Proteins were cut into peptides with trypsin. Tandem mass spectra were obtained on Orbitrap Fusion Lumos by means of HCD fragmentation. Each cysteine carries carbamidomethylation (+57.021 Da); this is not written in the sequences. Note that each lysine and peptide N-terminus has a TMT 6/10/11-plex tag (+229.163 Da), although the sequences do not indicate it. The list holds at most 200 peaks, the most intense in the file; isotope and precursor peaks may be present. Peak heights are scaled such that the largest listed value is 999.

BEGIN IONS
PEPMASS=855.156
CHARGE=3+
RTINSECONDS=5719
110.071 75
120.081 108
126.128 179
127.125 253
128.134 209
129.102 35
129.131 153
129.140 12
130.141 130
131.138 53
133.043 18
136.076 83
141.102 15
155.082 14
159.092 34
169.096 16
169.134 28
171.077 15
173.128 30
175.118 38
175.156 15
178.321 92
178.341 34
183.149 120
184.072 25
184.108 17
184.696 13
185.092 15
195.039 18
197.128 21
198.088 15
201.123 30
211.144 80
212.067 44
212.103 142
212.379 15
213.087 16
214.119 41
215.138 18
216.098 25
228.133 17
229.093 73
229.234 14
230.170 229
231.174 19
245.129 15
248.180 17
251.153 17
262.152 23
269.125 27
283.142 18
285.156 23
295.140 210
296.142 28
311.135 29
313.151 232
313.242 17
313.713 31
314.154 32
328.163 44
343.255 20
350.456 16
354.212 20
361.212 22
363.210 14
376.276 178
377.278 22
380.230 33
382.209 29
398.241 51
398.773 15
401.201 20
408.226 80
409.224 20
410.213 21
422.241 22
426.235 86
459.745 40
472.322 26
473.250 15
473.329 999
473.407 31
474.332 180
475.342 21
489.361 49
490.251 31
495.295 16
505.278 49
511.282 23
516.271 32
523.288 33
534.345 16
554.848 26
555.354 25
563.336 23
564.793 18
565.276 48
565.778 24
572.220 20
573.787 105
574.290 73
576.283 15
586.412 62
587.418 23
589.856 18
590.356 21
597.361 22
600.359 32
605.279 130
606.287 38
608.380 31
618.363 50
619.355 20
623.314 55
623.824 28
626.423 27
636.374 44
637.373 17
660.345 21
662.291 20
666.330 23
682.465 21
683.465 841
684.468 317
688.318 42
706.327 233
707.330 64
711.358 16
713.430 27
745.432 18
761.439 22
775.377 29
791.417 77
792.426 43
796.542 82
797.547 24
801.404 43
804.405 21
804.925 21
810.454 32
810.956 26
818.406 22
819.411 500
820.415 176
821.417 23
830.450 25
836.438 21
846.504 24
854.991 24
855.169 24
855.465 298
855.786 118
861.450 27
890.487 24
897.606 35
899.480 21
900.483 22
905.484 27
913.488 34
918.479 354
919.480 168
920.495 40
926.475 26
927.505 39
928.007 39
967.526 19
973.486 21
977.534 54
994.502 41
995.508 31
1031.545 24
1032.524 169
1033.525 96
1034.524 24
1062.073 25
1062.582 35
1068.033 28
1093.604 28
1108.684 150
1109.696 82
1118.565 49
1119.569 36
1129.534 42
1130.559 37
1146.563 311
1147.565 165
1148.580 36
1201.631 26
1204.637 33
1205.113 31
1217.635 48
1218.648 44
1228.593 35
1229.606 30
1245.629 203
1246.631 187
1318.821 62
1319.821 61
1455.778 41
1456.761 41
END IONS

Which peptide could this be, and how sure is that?
* MEDTLVNNVPLPNTLPLPK, near certain

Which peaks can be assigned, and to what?
126.13 [reporter], 127.13 [reporter], 128.13 [reporter], 129.13 [reporter], 129.14 [reporter], 130.14 [reporter], 131.14 [reporter], 169.13 [internal-VP-CO], 183.15 [internal-PL-CO], 184.11 [internal-PN-CO], 197.13 [internal-VP], 198.09 [internal-NT-H2O], 211.14 [internal-PL], 212.10 [internal-PN], 214.12 [internal-VN], 215.14 [internal-TL], 216.10 [internal-NT], 229.09 [internal-NN], 230.17 [tag ion], 231.17 [tag ion 13C], 295.14 [internal-PNT-H2O], 296.14 [internal-PNT-H2O 13C], 313.15 [internal-PNT], 314.15 [internal-PNT 13C], 328.16 [internal-VNN], 361.21 [b(1)], 376.28 [y(1)], 377.28 [y(1) 13C], 398.77 [y(5)^2+], 422.24 [internal-PLPN], 426.24 [internal-LPNT], 473.33 [y(2)], 474.33 [y(2) 13C], 490.25 [b(2)], 523.29 [internal-PLPNT], 554.85 [y(8)^2+], 555.35 [y(8)^2+ 13C], 586.41 [y(3)], 587.42 [y(3) 13C], 605.28 [b(3)], 606.29 [b(3) 13C], 636.37 [internal-PLPNTL], 637.37 [internal-PLPNTL 13C], 683.47 [y(4)], 684.47 [y(4) 13C], 688.32 [b(4)-H2O], 706.33 [b(4)], 707.33 [b(4) 13C], 791.42 [a(5)], 792.43 [a(5) 13C], 796.54 [y(5)], 797.55 [y(5) 13C], 801.40 [b(5)-H2O], 819.41 [b(5)], 820.42 [b(5) 13C], 821.42 [b(5) 13C2], 890.49 [a(6)], 897.61 [y(6)], 918.48 [b(6)], 919.48 [b(6) 13C], 1032.52 [b(7)], 1033.53 [b(7) 13C], 1034.52 [b(7) 13C2], 1093.60 [y(18)-NH3^2+], 1108.68 [y(8)], 1109.70 [y(8) 13C], 1118.57 [a(8)], 1119.57 [a(8) 13C], 1129.53 [b(8)-NH3], 1146.56 [b(8)], 1147.57 [b(8) 13C], 1217.64 [a(9)], 1218.65 [a(9) 13C], 1228.59 [b(9)-NH3], 1229.61 [b(9)-NH3 13C], 1245.63 [b(9)], 1246.63 [b(9) 13C], 1318.82 [y(10)], 1319.82 [y(10) 13C], 1455.78 [b(11)]

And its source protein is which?
Protein PRRC2C (PRRC2C, Q9Y520), residues 2208 to 2226.

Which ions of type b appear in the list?
b1, b2, b3, b4, b5, b6, b7, b8, b9 and b11.

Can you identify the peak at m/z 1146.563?
Ion b(8) is the peak at m/z 1146.563: the first 8 residues (MEDTLVNN), charge 1+.

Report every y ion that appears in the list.
y1, y2, y3, y4, y5, y6, y8 and y10.